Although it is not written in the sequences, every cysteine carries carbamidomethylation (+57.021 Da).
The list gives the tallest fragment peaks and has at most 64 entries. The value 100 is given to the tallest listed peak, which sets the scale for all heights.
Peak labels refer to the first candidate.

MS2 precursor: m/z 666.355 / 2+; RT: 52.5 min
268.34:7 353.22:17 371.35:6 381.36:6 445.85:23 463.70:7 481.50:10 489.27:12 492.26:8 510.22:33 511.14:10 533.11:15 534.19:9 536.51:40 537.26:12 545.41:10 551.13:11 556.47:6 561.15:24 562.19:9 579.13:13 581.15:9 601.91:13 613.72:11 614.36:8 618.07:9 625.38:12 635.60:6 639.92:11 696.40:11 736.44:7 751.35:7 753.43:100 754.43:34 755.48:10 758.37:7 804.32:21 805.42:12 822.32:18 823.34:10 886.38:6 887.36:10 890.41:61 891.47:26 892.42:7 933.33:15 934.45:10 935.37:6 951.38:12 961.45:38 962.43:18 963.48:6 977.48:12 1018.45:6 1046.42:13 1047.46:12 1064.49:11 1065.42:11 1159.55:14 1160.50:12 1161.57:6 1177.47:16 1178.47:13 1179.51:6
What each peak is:
268.34 y2
353.22 b3-H2O
371.35 b3
381.36 y3
445.85 y8++
481.50 y9++
492.26 y4-H2O
510.22 y4
511.14 y4 isotope
536.51 y10-H2O++
545.41 y10++
551.13 a5
561.15 b5-H2O
579.13 b5
601.91 y11++
625.38 y5
696.40 y6
736.44 y7-NH3
753.43 y7
754.43 y7 isotope
804.32 b8-H2O
805.42 b8-H2O isotope
822.32 b8
823.34 b8 isotope
890.41 y8
891.47 y8 isotope
933.33 b9-H2O
934.45 b9-H2O isotope
951.38 b9
961.45 y9
962.43 y9 isotope
1046.42 b10-H2O
1064.49 b10
1159.55 b11-H2O
1177.47 b11
1178.47 b11 isotope
Putative peptide: ELQAHGADELLK(+8.01)
Certainty: 99%
Alternatives: none close
Matched intensity: 74% | Backbone bonds with an ion: 11 of 11 | From protein: Actin-related protein 2/3 complex subunit 2 (ARPC2, O15144) | Order not shown by the fragments: none

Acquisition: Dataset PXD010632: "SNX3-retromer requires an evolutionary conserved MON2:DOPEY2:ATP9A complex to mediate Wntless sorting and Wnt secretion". The origin of the sample is Homo sapiens. Recorded for this sample: strain: RPE-1; material: cell lysate; extract: GFP nanotrap immunoprecipitation; silac channels: GFP (light), GFP-SNX3 (medium), GFP-SNX12 (heavy). For digestion, trypsin was used. The mass spectrometer used was LTQ Orbitrap Velos, with CID as the fragmentation method. Fragment masses are of low resolution, good to about 0.5 m/z.